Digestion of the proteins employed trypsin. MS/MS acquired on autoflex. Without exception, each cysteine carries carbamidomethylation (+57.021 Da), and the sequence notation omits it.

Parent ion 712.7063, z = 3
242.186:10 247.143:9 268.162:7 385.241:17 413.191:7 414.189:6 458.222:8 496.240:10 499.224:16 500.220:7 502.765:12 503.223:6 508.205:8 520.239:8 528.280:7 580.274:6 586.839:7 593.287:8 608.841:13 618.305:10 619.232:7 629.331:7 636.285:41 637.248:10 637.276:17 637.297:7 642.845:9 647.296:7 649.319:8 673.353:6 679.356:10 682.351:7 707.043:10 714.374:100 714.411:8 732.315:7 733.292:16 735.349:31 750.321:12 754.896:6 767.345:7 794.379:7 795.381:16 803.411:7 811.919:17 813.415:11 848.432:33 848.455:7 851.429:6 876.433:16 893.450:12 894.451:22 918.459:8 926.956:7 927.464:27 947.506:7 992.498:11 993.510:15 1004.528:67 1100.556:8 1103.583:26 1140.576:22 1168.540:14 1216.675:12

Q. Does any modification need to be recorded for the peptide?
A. Nope.

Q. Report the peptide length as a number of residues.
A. A total of 20 residues.

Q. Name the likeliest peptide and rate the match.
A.
1. VALTENYELVGVIVHSGQAH (0.99)

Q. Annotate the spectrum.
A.
499.224 y5
636.285 y6 +H
735.349 y7 +V
848.432 y8 +I
947.506 y9 +V
1004.528 y10 +G
502.765 y10²⁺
1103.583 y11 +V
1216.675 y12 +L
608.841 y12²⁺
673.353 y13²⁺ +E
754.896 y14²⁺ +Y
811.919 y15²⁺ +N
876.433 y16²⁺ +E
926.956 y17²⁺ +T
618.305 y17³⁺
385.241 b4
803.411 y15-NH3²⁺
918.459 y17-NH3²⁺
707.043 parent-NH3³⁺
458.222 int. LTEN
508.205 int. TENY
520.239 int. NYEL